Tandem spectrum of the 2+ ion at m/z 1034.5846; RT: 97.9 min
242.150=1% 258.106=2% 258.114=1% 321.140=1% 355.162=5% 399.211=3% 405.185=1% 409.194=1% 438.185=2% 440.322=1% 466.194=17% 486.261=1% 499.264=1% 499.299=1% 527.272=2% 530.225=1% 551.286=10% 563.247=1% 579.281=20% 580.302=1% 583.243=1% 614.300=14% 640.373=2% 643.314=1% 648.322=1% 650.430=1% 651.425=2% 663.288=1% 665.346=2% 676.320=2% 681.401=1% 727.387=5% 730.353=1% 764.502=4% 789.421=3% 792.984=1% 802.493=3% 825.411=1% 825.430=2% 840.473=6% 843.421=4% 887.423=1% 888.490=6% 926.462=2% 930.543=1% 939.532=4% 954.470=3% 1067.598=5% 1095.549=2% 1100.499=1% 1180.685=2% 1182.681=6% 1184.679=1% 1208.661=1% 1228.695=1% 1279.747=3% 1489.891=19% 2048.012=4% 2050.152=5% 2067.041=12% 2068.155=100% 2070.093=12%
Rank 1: [-17.0265]-QPEQLPIVLQVLLSQSHR - 99%
Modifications: cyclisation to pyroglutamate on the N-terminus | Elemental formula: C93H154N26O27 | Precursor error: +3.4 ppm | Matched intensity: 71% | Bonds covered: 12 of 17 | Measured neutral mass: 2067.155 Da
Peaks accounted for:
| m/z | ion |
|---|---|
| 2068.155 | parent |
| 579.281 | b5 |
| 1489.891 | y13 |
| 466.194 | b4 |
| 614.300 | y5 |
| 551.286 | a5 |
| 840.473 | y7 |
| 888.490 | b8 |
| 1067.598 | y9 |
| 355.162 | int. PEQ |
| 727.387 | y6 |
| 939.532 | y8 |
| 1279.747 | y11 |
| 399.211 | y3 |
| 789.421 | b7 |
| 527.272 | y4 |
| 1180.685 | y10 |
| 640.373 | y11^2 |
| 792.984 | y14-H2O^2 |
| 930.543 | y16^2 |
| 650.430 | int. PIVLQV |
| 1228.695 | b11 |

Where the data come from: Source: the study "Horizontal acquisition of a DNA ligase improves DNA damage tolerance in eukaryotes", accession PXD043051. Taxon: Adineta vaga. Sample conditions: material: whole animal soluble protein extract. Proteolytic enzyme: trypsin. Analysis was carried out on timsTOF Pro.